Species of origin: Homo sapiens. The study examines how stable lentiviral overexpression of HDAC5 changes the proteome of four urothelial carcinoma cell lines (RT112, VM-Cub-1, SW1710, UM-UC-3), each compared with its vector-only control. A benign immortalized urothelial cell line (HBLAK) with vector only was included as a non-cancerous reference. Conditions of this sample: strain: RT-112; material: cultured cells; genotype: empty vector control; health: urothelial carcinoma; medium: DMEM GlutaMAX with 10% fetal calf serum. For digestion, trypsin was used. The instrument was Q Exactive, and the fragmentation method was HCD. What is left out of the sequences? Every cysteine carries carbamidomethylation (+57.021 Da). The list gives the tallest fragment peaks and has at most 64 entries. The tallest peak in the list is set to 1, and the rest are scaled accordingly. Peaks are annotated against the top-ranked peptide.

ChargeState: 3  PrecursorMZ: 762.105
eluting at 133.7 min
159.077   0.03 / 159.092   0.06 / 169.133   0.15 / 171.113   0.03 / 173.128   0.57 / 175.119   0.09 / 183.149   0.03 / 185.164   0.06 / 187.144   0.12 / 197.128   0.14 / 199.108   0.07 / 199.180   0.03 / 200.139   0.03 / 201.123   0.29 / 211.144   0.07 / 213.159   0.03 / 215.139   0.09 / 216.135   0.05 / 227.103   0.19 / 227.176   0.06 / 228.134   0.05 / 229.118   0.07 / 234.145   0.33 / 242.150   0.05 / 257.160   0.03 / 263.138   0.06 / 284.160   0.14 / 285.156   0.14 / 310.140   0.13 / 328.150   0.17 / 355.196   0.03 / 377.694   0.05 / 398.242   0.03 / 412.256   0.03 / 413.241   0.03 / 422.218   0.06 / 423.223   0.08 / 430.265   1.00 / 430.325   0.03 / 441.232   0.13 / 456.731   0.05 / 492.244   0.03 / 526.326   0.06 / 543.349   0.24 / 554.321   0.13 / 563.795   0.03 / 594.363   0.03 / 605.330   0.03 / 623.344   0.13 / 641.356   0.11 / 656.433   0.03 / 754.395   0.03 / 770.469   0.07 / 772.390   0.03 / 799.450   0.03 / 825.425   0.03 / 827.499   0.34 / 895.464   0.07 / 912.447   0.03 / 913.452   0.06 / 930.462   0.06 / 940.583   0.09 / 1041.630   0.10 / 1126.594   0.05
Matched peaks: 234.145 -> y2; 430.265 -> y4; 543.349 -> y5; 656.433 -> y6; 770.469 -> y7; 827.499 -> y8; 940.583 -> y9; 1041.630 -> y10; 201.123 -> b2; 641.356 -> b6; 216.135 -> y2-H2O; 412.256 -> y4-H2O; 413.241 -> y4-NH3; 526.326 -> y5-NH3; 623.344 -> b6-H2O; 173.128 -> a2; 159.077 -> int. AS; 169.133 -> int. PV-CO; 171.113 -> int. LG; 183.149 -> int. LP-CO; 187.144 -> int. TI-CO; 197.128 -> int. PV; 199.108 -> int. PE-CO; 199.180 -> int. II-CO; 200.139 -> int. NI-CO; 211.144 -> int. LP; 215.139 -> int. TI; 227.103 -> int. PE; 227.176 -> int. II; 228.134 -> int. NI; 284.160 -> int. PVS; 285.156 -> int. LGN; 310.140 -> int. PET-H2O; 328.150 -> int. PET; 398.242 -> int. LGNI; 441.232 -> int. LPET; 554.321 -> int. PETII
Possible identities:
1. SLPETIISMASLTLGNILPVSK: probable, 90%
PTMs: none
Formula: C102H178N24O32S
Calculated monoisotopic mass: 2283.2760 Da
Bond coverage: 10 of 21
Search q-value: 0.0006
Protein's organism: Homo sapiens
Precursor neutral mass: 2283.293 Da